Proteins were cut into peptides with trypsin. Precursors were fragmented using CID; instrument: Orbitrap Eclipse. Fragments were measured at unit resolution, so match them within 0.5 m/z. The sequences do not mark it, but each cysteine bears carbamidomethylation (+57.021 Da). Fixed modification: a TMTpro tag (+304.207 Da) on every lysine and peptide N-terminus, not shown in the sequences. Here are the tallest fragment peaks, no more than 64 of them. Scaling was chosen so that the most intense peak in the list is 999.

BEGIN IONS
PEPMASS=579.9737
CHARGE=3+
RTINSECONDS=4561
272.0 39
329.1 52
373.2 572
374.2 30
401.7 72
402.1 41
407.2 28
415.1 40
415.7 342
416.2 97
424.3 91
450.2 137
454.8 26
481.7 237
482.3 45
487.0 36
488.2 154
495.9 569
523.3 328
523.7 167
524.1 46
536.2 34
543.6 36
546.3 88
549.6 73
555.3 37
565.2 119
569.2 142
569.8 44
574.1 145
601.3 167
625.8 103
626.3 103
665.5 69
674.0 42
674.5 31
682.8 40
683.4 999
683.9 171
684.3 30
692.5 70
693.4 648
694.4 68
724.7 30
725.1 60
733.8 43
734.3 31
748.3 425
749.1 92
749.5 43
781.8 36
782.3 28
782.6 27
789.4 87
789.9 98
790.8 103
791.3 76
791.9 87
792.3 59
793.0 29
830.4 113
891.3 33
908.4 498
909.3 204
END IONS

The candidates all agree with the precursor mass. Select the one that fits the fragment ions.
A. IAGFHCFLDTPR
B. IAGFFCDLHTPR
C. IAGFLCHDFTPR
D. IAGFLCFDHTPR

Select A (IAGFHCFLDTPR). Series b and y, matched ions: 18 for A, 10 for B, 9 for C and 9 for D.

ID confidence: 0.99
Ions assigned: b9²⁺ 683.4; b4 693.4; y3 373.2; b6²⁺ 495.9; y7 908.4; y6 748.3; b5²⁺ 415.7; y8²⁺ 523.3; y7 isotope 909.3; y5 601.3; y4 488.2; p-H2O³⁺ 574.1; b7²⁺ 569.2; b5 830.4; b8²⁺ 626.3; b3 546.3; b4 isotope 694.4; y3 isotope 374.2; y7²⁺ 454.8